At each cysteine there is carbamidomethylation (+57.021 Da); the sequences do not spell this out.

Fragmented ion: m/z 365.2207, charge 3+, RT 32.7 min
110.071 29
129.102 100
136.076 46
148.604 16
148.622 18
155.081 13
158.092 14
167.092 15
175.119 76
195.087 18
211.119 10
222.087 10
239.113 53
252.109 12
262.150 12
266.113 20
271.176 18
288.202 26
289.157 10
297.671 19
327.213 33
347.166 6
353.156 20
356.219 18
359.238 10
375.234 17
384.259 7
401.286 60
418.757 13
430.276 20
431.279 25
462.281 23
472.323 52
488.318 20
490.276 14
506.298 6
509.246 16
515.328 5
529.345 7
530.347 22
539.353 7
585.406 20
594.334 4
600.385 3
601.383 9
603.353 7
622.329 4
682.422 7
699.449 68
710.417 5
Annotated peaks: y1+ at 175.119, y2+ at 288.202, y3+ at 401.286, y4+ at 472.323, y5+ at 585.406, y6+ at 699.449, y7++ at 418.757, b5+ at 509.246, b6+ at 622.329, y1-NH3+ at 158.092, y2-NH3+ at 271.176, y3-NH3+ at 384.259, y6-NH3+ at 682.422, a2+ at 129.102, a6+ at 594.334, int TH-CO at 211.119, int TH at 239.113, int HN at 252.109, int THN at 353.156, imm(H) at 110.071
Matches:
1) GVTHNIALLR 0.99
Mods: none
Formula: C48H84N16O13
Calculated mass: 1092.6404 Da
Mass error: -0.1 ppm
Cleavages seen: 7 of 9
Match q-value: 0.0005
Organism: Homo sapiens

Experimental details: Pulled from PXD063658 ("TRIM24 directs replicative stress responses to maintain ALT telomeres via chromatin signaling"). Organism(s): Homo sapiens. Biotin labelling overnight in living cells, lysis, streptavidin bead pull-down, on-bead trypsin digestion, C18 cleanup; nanoLC on 50 cm PepMap C18 over 95 min, Orbitrap Fusion Lumos, data-dependent HCD. Sample conditions: material: cells; extract: streptavidin pull-down of biotinylated proteins. Protease used: trypsin. Instrument and fragmentation method: Orbitrap Fusion Lumos, HCD.